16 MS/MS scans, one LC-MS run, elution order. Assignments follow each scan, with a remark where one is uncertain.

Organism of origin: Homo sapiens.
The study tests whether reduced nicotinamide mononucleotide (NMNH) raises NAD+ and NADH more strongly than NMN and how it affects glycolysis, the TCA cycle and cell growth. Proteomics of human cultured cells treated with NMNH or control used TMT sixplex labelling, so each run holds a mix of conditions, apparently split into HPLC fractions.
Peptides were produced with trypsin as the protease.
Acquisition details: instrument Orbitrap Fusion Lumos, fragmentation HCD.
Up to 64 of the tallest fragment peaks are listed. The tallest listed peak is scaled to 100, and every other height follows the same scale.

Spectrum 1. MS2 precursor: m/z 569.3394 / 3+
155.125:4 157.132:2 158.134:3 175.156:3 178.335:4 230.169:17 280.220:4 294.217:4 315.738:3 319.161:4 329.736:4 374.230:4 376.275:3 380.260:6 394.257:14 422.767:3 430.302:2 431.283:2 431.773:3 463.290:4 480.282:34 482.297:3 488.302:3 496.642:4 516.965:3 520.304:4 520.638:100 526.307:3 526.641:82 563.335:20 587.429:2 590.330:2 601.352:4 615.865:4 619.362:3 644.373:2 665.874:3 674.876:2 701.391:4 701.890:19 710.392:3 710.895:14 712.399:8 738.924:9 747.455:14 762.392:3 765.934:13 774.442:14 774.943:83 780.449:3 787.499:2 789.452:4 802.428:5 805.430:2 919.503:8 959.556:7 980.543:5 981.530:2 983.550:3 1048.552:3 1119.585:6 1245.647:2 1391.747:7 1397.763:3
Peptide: unknown

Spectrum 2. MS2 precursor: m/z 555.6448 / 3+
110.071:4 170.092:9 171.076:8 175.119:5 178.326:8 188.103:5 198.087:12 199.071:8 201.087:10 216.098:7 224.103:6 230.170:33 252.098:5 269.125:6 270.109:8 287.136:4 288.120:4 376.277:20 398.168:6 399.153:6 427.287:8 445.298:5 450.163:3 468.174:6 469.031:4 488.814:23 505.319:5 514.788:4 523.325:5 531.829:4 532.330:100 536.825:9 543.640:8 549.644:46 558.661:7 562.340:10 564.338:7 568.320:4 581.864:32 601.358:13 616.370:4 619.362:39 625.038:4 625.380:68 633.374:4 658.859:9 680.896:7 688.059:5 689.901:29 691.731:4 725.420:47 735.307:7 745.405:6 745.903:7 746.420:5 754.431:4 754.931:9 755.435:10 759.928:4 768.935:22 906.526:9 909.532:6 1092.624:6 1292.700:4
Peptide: QSAESVSK[+229.1629]GGEK[+229.1629]
Estimated confidence: secure, 99%
Theoretical neutral mass: 1663.9147 Da | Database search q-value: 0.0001 | From protein: Mitochondrial import inner membrane translocase subunit TIM44 (TIMM44, O43615) | Location: 158-169 | Protein's organism: Homo sapiens
Assignments: 532.330 = y6(2+), 625.380 = y8(2+), 725.420 = y10(2+), 549.644 = prec-H2O(3+), 619.362 = y4, 230.170 = whole tag, 581.864 = y7(2+), 689.901 = y9(2+), 488.814 = y5(2+), 768.935 = y11(2+), 376.277 = y1, 198.087 = b2-H2O, 201.087 = int(AE), 562.340 = y3, 270.109 = b3-NH3, 427.287 = int(SK[+229.1629]-H2O), 199.071 = b2-NH3, 216.098 = b2, 680.896 = y9-H2O(2+), 399.153 = b4-NH3, 398.168 = b4-H2O, 269.125 = b3-H2O, 505.319 = y2, 523.325 = y6-H2O(2+), 188.103 = a2, 445.298 = int(SK[+229.1629]), 287.136 = b3, 288.120 = int(SAE), 759.928 = y11-H2O(2+), 616.370 = y8-H2O(2+), 514.788 = b8-H2O(2+)

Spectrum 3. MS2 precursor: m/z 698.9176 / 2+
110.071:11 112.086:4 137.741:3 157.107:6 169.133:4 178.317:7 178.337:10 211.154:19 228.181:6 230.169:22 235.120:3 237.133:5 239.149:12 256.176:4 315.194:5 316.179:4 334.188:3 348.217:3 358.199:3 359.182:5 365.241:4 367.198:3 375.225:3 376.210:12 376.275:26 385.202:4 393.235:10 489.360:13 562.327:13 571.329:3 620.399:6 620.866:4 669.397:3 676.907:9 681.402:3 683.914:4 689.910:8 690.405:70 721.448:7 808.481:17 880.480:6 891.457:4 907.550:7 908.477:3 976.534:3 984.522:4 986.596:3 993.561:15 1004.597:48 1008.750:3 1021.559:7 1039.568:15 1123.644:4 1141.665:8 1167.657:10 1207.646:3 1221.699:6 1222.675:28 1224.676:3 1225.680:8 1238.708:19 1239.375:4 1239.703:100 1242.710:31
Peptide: RVHPVSTMIK[+229.1629]
Estimated confidence: secure, 99%
Theoretical neutral mass: 1395.8223 Da | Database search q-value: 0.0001 | From protein: L-lactate dehydrogenase A chain (LDHA, P00338) | Location: 269-278 | Protein's organism: Homo sapiens
Assignments: 690.405 = prec-NH3(2+), 1004.597 = y7, 376.275 = y1, 230.169 = whole tag, 808.481 = y5, 993.561 = a9, 489.360 = y2, 562.327 = y8-H2O(2+), 239.149 = b2-NH3, 376.210 = b3-NH3, 110.071 = imm(H), 393.235 = b3, 689.910 = prec-H2O(2+), 1141.665 = y8, 1021.559 = b9, 907.550 = y6, 721.448 = y4, 228.181 = a2, 620.399 = y3, 880.480 = a8, 237.133 = int(VH), 1123.644 = y8-H2O, 256.176 = b2, 112.086 = imm(R-NH3), 365.241 = a3, 620.866 = y9(2+), 891.457 = b8-NH3, 908.477 = b8, 986.596 = y7-H2O, 571.329 = y8(2+), 375.225 = b3-H2O, 334.188 = int(VHP), 235.120 = int(HP)

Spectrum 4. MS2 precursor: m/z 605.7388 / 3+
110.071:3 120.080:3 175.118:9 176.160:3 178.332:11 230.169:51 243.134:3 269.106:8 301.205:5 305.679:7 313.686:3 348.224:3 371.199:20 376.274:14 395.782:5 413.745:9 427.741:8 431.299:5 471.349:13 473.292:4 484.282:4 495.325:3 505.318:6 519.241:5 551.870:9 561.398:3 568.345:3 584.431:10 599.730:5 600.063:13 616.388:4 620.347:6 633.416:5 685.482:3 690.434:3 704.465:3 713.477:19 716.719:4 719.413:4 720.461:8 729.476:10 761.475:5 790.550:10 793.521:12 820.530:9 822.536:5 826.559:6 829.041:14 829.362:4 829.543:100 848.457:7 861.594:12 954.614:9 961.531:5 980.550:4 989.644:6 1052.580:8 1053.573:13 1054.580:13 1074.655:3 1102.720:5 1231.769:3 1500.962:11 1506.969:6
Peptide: K[+229.1629]LIELQAGK[+229.1629]K[+229.1629]
Estimated confidence: probable, 90%
Alternatives: [+229.1629]-KLIELQAGK[+229.1629]K[+229.1629] (outside chance, 5%)
Too few site-determining ions to place the modification firmly.
Theoretical neutral mass: 1814.1962 Da | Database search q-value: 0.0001 | From protein: Glucosidase 2 subunit beta (PRKCSH, P14314) | Location: 158-167 | Protein's organism: Homo sapiens
Assignments for the first candidate: 230.169 = whole tag, 713.477 = b4, 376.274 = y1, 600.063 = prec-NH3(3+), 471.349 = b2, 861.594 = y4, 790.550 = y3, 729.476 = y9(2+), 584.431 = b3, 551.870 = y6(2+), 954.614 = b6, 720.461 = b9(2+), 826.559 = b5, 989.644 = y5, 431.299 = y4(2+), 599.730 = prec-H2O(3+), 395.782 = y3(2+), 1102.720 = y6, 616.388 = y7(2+), 1231.769 = y7, 495.325 = y5(2+), 685.482 = a4

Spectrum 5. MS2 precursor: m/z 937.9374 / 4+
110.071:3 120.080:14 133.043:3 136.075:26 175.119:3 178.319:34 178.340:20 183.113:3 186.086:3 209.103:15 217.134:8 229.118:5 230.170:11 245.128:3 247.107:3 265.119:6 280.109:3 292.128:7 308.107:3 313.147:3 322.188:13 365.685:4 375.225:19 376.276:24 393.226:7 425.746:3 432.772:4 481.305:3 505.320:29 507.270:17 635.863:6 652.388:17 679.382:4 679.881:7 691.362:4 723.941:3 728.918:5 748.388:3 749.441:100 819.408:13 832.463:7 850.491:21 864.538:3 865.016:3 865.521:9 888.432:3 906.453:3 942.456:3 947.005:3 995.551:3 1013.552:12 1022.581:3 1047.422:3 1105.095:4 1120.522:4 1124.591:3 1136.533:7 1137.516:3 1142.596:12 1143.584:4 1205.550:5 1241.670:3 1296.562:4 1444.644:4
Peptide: AHIANPSGASTEC[+57.0215]FVTDNADGTYQVEYTPFEK[+229.1629]
Estimated confidence: secure, 99%
Theoretical neutral mass: 3747.7202 Da | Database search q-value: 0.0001 | From protein: Filamin-B (FLNB, O75369) | Location: 1268-1299 | Protein's organism: Homo sapiens
Assignments: 749.441 = y4, 505.320 = y2, 136.075 = imm(Y), 376.276 = y1, 850.491 = y5, 375.225 = y4(2+), 652.388 = y3, 507.270 = b5, 209.103 = b2, 120.080 = imm(F), 819.408 = b9, 322.188 = b3, 1142.596 = y7, 1013.552 = y6, 230.170 = whole tag, 217.134 = int(PF-CO), 393.226 = b4, 1136.533 = b12, 292.128 = int(YQ), 265.119 = int(TY), 229.118 = int(VE), 1296.562 = b13, 365.685 = b8-H2O(2+), 691.362 = b7, 245.128 = int(PF), 995.551 = y6-H2O, 110.071 = imm(H), 186.086 = int(AN), 888.432 = b10-H2O, 1124.591 = y7-H2O, 906.453 = b10, 133.043 = imm(C(cam)), 247.107 = int(TY-H2O), 308.107 = int(C[+57.0215]F), 1241.670 = y8, 425.746 = y5(2+)

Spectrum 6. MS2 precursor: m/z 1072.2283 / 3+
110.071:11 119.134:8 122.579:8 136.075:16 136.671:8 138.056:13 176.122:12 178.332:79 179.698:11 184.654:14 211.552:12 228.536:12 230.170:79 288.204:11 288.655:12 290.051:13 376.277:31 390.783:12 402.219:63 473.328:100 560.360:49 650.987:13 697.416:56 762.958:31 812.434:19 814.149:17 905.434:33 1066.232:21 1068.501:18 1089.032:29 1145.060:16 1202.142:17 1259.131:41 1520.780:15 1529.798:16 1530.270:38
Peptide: [+229.1629]-GDGPWYYYETIDK[+229.1629]ELIDHSPK[+229.1629] as its M+1 isotope
Estimated confidence: secure, 99%
Theoretical neutral mass: 3212.6639 Da | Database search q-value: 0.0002 | From protein: NADH dehydrogenase [ubiquinone] 1 beta subcomplex subunit 5, mitochondrial (NDUFB5, O43674) | Location: 164-184 | Protein's organism: Homo sapiens
Assignments: 473.328 = y2, 230.170 = whole tag, 402.219 = b2, 697.416 = y4, 560.360 = y3, 1259.131 = b17(2+), 905.434 = b6, 762.958 = y9(2+), 376.277 = y1, 1066.232 = prec-NH3(3+), 812.434 = y5, 1068.501 = b7, 1145.060 = b15(2+), 136.075 = imm(Y), 110.071 = imm(H)

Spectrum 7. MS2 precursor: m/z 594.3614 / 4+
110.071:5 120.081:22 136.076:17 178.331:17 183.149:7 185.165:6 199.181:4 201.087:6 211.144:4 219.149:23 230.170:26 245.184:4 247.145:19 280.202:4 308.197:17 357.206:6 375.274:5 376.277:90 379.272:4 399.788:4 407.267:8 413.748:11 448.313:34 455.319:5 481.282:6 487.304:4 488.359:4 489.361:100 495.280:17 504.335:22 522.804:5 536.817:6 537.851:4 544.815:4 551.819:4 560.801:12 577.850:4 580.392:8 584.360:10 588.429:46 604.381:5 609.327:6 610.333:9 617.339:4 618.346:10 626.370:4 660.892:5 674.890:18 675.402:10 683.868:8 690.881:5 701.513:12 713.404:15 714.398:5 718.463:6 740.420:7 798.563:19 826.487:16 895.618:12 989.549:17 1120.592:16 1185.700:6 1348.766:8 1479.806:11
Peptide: VFLPK[+229.1629]EELYMPPLVIK[+229.1629]
Estimated confidence: secure, 99%
Theoretical neutral mass: 2373.4151 Da | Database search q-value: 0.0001 | From protein: Myoferlin (MYOF, Q9NZM1) | Location: 1361-1376 | Protein's organism: Homo sapiens
Assignments: 489.361 = y2, 376.277 = y1, 588.429 = y3, 448.313 = y6(2+), 230.170 = whole tag, 219.149 = a2, 120.081 = imm(F), 247.145 = b2, 798.563 = y5, 674.890 = b9(2+), 308.197 = int(PPL), 136.076 = imm(Y), 989.549 = int(PK[+229.1629]EELY), 826.487 = int(PK[+229.1629]EEL), 713.404 = int(PK[+229.1629]EE), 895.618 = y6, 701.513 = y4, 1479.806 = b10, 584.360 = int(PK[+229.1629]E), 407.267 = int(PPLV), 1348.766 = b9, 183.149 = int(LP-CO), 536.817 = b7(2+), 1185.700 = b8, 455.319 = int(PK[+229.1629]), 399.788 = y5(2+), 211.144 = int(LP), 245.184 = y2(2+)

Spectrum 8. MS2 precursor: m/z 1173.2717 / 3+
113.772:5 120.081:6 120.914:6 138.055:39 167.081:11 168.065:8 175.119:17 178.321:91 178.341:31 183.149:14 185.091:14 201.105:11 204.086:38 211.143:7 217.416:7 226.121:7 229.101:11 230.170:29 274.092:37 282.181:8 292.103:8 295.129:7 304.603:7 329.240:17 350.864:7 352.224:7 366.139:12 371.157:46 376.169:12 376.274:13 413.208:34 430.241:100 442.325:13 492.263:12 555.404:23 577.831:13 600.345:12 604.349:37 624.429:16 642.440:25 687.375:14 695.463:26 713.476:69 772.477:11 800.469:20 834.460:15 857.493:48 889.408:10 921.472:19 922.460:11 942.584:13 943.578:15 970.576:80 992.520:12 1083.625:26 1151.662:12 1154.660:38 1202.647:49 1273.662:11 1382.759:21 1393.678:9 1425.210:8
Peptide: [+229.1629]-VSTSPVGLPSIDPSGSSPSSSSAPLASFSGIPGTR as its M+2 isotope
Estimated confidence: probable, 90%
Theoretical neutral mass: 3514.7994 Da | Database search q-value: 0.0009 | From protein: Ankyrin repeat and KH domain-containing protein 1 (ANKHD1, Q8IWZ3) | Location: 2278-2312 | Protein's organism: Homo sapiens
Assignments: 430.241 = y4, 970.576 = b8, 1202.647 = y12, 857.493 = b7, 1154.660 = b10, 604.349 = b4, 413.208 = y4-NH3, 230.170 = whole tag, 1382.759 = b12, 800.469 = b6, 921.472 = y9, 329.240 = b1, 175.119 = y1, 687.375 = y7, 942.584 = a8, 992.520 = y10, 600.345 = y6, 772.477 = a6, 282.181 = int(APL), 120.081 = imm(F)

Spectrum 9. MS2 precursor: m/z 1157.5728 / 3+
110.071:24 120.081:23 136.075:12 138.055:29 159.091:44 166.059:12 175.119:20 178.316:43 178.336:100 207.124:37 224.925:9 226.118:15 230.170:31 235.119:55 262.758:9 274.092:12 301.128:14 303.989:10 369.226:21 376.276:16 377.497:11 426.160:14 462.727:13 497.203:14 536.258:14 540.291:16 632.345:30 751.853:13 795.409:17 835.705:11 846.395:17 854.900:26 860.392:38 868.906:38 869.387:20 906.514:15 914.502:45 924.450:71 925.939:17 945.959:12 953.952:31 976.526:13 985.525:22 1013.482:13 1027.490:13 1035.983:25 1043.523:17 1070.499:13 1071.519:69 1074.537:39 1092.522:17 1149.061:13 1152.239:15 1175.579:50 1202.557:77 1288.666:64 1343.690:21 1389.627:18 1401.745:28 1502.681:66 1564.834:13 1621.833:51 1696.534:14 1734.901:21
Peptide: [+229.1629]-SK[+72.0211]DYEFMWNPHLGYILTC[+57.0215]PSNLGTGLR
Estimated confidence: favoured, 75%
Assignments: 1202.557 = b7, 924.450 = b5, 1071.519 = b6, 1502.681 = b9, 1288.666 = y12, 235.119 = int(PH), 1621.833 = y15, 1175.579 = y11, 914.502 = y9, 159.091 = imm(W), 1074.537 = y10, 860.392 = b11-NH3(2+), 868.906 = b11(2+), 207.124 = int(PH-CO), 953.952 = b13(2+), 230.170 = whole tag, 632.345 = b3, 1401.745 = y13, 110.071 = imm(H), 120.081 = imm(F), 1734.901 = y16, 175.119 = y1, 1043.523 = a6, 795.409 = b4, 301.128 = int(WN), 536.258 = b6(2+), 1564.834 = y14, 751.853 = b9(2+), 462.727 = b5(2+), 136.075 = imm(Y)

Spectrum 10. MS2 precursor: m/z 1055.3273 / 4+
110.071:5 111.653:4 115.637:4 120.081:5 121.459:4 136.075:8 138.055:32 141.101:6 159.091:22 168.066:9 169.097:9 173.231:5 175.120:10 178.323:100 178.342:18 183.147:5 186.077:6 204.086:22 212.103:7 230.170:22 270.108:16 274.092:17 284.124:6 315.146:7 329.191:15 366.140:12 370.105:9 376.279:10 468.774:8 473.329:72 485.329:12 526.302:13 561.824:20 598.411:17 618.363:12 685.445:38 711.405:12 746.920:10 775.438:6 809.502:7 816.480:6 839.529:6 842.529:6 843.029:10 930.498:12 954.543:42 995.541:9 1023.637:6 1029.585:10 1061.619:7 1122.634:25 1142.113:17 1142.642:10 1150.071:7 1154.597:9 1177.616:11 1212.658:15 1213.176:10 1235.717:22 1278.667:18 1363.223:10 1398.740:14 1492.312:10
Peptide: [+229.1629]-AALLSPGDPAIWAGLMAAC[+57.0215]HADDK[+229.1629]LALVNNTQPK[+229.1629] as its M+1 isotope
Estimated confidence: probable, 90%
Theoretical neutral mass: 4216.2745 Da | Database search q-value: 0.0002 | From protein: Superkiller complex protein 3 (SKIC3, Q6PGP7) | Location: 1262-1295 | Protein's organism: Homo sapiens
Assignments: 473.329 = y2, 954.543 = b8, 685.445 = b5, 1122.634 = b10, 230.170 = whole tag, 1235.717 = b11, 159.091 = imm(W), 598.411 = b4, 270.108 = int(PGD), 1212.658 = y18(2+), 1398.740 = y22(2+), 485.329 = b3, 376.279 = y1, 1029.585 = y7, 1363.223 = y21(2+), 843.029 = y11(2+) 13C, 1061.619 = y15(2+), 315.146 = int(WAG), 284.124 = int(DPA), 839.529 = b7, 816.480 = y5, 842.529 = y11(2+), 110.071 = imm(H)

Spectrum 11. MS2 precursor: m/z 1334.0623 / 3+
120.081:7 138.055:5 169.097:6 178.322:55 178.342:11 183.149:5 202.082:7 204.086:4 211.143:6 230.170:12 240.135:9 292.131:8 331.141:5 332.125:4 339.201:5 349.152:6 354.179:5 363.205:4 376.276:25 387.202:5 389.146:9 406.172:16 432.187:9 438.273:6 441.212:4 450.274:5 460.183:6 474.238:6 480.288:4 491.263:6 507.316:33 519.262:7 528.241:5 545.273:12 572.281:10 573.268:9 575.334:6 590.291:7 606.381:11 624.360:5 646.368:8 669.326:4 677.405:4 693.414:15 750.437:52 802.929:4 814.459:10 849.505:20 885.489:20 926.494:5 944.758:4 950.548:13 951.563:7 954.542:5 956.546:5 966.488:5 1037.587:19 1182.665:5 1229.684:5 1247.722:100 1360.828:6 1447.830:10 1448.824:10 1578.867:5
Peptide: NSFGLAPAAPLQVHAPLSPNQTVEISLPLSTVGSVMK[+229.1629]
Estimated confidence: probable, 90%
Theoretical neutral mass: 3999.1706 Da | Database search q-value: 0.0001 | From protein: AP-1 complex subunit beta-1 (AP1B1, Q10567) | Location: 769-805 | Protein's organism: Homo sapiens
Assignments: 1247.722 = y10, 750.437 = y5, 507.316 = y2, 376.276 = y1, 849.505 = y6, 1037.587 = y8, 406.172 = b4, 693.414 = y4, 950.548 = y7, 230.170 = whole tag, 606.381 = y3, 1448.824 = y12 13C, 1447.830 = y12, 572.281 = b6-H2O, 389.146 = b4-NH3, 573.268 = b6-NH3, 240.135 = int(APA), 646.368 = int(PLQVHA), 292.131 = int(SFG), 120.081 = imm(F), 519.262 = b5, 590.291 = b6, 202.082 = b2, 169.097 = int(AP), 349.152 = b3, 491.263 = a5, 438.273 = int(PLQV), 211.143 = int(PL), 1360.828 = y11, 624.360 = y10(2+), 450.274 = int(PAAPL), 331.141 = b3-H2O, 926.494 = b19-NH3(2+), 183.149 = int(PL-CO), 339.201 = int(PLQ), 332.125 = b3-NH3, 441.212 = int(PNQT), 669.326 = b7-H2O

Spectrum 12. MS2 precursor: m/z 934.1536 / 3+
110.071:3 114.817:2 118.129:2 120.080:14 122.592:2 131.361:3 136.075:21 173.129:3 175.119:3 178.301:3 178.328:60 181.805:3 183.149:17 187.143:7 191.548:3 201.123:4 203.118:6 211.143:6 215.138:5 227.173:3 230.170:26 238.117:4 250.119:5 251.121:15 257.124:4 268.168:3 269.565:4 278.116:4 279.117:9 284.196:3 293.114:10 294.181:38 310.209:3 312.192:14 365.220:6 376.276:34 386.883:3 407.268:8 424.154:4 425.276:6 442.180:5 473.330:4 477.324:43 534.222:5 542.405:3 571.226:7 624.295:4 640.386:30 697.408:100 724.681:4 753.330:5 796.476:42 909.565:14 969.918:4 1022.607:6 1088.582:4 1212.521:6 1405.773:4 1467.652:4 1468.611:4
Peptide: FMYEYSINYGQAPLTLLVGYTK[+229.1629]
Estimated confidence: probable, 90%
Theoretical neutral mass: 2799.4396 Da | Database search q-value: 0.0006 | From protein: Vitamin D-binding protein (GC, Q3MHN5) | Location: 159-180 | Protein's organism: Bos taurus
Assignments: 697.408 = y4, 477.324 = y2, 796.476 = y5, 294.181 = int(PLT-H2O), 376.276 = y1, 640.386 = y3, 230.170 = whole tag, 136.075 = imm(Y), 183.149 = int(PL-CO), 251.121 = a2, 312.192 = int(PLT), 909.565 = y6, 120.080 = imm(F), 293.114 = int(YE), 279.117 = b2, 187.143 = int(LT-CO), 571.226 = b4, 211.143 = int(PL), 425.276 = int(PLTL), 442.180 = b3, 215.138 = int(LT), 250.119 = int(NY-CO), 424.154 = int(MYE), 278.116 = int(NY), 201.123 = int(SI), 257.124 = int(GQA), 173.129 = int(SI-CO)

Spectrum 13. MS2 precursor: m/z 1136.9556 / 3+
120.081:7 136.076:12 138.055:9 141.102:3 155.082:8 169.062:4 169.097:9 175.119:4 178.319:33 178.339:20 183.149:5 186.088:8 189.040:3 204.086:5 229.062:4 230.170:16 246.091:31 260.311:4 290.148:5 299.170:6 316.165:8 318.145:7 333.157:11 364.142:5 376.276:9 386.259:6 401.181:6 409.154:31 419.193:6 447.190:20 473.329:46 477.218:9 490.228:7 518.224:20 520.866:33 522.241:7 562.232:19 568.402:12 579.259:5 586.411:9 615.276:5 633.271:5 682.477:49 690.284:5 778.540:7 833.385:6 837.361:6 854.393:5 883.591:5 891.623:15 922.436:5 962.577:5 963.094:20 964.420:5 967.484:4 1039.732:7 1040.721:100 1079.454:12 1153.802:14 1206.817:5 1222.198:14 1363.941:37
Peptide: MNYIGQFLPGYEAPAFMDPLLPK[+229.1629]LPK[+229.1629]
Estimated confidence: secure, 99%
Theoretical neutral mass: 3407.8431 Da | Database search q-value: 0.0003 | From protein: 4-hydroxyphenylpyruvate dioxygenase (HPD, P32754) | Location: 150-175 | Protein's organism: Homo sapiens
Assignments: 1040.721 = y5, 682.477 = y8(2+), 473.329 = y2, 1363.941 = y8, 520.866 = y5(2+), 409.154 = b3, 246.091 = b2, 447.190 = int(PGYE), 518.224 = int(PGYEA), 963.094 = y13(2+), 562.232 = b5-NH3, 230.170 = whole tag, 891.623 = int(PLLPK[+229.1629]L), 1153.802 = y6, 568.402 = y3-H2O, 136.076 = imm(Y), 333.157 = int(GQF), 586.411 = y3, 169.097 = int(AP), 376.276 = y1, 155.082 = int(PG), 186.088 = int(GQ), 316.165 = int(PAF), 318.145 = int(PGY), 778.540 = int(PLLPK[+229.1629]), 120.081 = imm(F), 522.241 = b4, 837.361 = b7-NH3, 299.170 = int(IGQ), 615.276 = int(PGYEAP), 854.393 = b7, 579.259 = b5, 690.284 = b6-NH3, 967.484 = b8, 229.062 = b2-NH3, 141.102 = int(AP-CO)

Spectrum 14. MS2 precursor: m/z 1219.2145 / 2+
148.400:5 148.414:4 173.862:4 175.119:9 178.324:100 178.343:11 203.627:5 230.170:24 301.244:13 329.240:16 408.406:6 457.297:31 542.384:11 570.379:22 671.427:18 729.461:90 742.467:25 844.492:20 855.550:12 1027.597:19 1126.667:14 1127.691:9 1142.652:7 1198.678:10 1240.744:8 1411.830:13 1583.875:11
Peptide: [+229.1629]-VQITAIGDVLGPSIN[+0.9840]GLASLIR
Estimated confidence: probable, 90%
Theoretical neutral mass: 2436.4155 Da | From protein: CD109 antigen (CD109, Q6YHK3) | Location: 895-916 | Protein's organism: Homo sapiens
Assignments: 729.461 = y7, 457.297 = b2, 742.467 = b5, 230.170 = whole tag, 570.379 = b3, 844.492 = y8, 1027.597 = b8, 671.427 = b4, 329.240 = b1, 1126.667 = b9, 301.244 = a1, 855.550 = b6, 542.384 = a3, 1198.678 = y12, 175.119 = y1

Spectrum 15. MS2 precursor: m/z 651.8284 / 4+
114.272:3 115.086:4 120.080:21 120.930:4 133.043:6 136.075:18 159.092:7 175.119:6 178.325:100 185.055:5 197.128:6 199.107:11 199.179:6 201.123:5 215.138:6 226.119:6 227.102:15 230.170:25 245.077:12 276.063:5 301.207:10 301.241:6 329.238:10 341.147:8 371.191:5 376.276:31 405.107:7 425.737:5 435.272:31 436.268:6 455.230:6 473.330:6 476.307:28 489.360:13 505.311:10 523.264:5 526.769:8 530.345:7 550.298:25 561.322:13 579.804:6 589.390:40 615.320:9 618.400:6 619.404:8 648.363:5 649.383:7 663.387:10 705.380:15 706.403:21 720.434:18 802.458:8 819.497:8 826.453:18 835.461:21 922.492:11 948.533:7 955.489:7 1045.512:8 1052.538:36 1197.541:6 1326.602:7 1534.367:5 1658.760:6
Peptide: [+229.1629]-VFIMDSC[+57.0215]DELIPEYLN[+0.9840]FIR
Estimated confidence: secure, 99%
Theoretical neutral mass: 2603.2854 Da | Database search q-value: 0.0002 | From protein: Heat shock protein HSP 90-beta (HSP90AB1, P08238) | Location: 360-378 | Protein's organism: Homo sapiens
Assignments: 589.390 = b3, 1052.538 = y8, 435.272 = y3, 476.307 = b2, 550.298 = y4, 230.170 = whole tag, 835.461 = b5, 120.080 = imm(F), 720.434 = b4, 826.453 = y6, 136.075 = imm(Y), 227.102 = int(PE), 245.077 = int(DE), 199.107 = int(PE-CO), 922.492 = b6, 663.387 = y5, 329.238 = b1, 526.769 = y8(2+), 1326.602 = b9, 955.489 = y7, 405.107 = int(C[+57.0215]DE), 301.241 = a1, 133.043 = imm(C(cam)), 175.119 = y1, 1197.541 = b8, 276.063 = int(C[+57.0215]D)

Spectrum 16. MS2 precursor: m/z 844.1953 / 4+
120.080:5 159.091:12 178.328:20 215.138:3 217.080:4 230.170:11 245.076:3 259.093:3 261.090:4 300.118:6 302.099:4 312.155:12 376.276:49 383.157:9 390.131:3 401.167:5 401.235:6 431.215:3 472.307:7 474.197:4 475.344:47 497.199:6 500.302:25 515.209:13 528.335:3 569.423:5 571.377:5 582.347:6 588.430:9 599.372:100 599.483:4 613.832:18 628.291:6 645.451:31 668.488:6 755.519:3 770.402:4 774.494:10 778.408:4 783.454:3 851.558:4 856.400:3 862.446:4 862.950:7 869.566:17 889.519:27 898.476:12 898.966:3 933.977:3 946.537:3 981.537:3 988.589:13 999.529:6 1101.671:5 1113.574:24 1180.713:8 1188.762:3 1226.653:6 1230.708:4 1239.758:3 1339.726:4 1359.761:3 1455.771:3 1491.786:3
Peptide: [+229.1629]-GNVVPSDTNILDTWAAMEELVDEGLVK[+229.1629]
Estimated confidence: secure, 99%
Theoretical neutral mass: 3372.7529 Da | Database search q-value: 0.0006 | From protein: Aldo-keto reductase family 1 member B1 (AKR1B1, P15121) | Location: 129-155 | Protein's organism: Homo sapiens
Assignments: 599.372 = b4, 376.276 = y1, 475.344 = y2, 645.451 = y4, 889.519 = y6, 500.302 = b3, 1113.574 = b9, 988.589 = y7, 515.209 = int(PSDTN), 898.476 = b7, 159.091 = imm(W), 230.170 = whole tag, 774.494 = y5, 588.430 = y3, 472.307 = a3, 999.529 = b8, 401.235 = b2, 300.118 = int(PSD), 1226.653 = b10, 582.347 = b4-NH3, 628.291 = int(PSDTNI), 401.167 = int(PSDT), 1101.671 = y8, 571.377 = a4, 302.099 = int(DEG), 261.090 = int(ME), 1230.708 = y9, 474.197 = int(DTWA), 217.080 = int(DT), 245.076 = int(DE), 783.454 = b6, 1359.761 = y10, 390.131 = int(MEE), 259.093 = int(EE)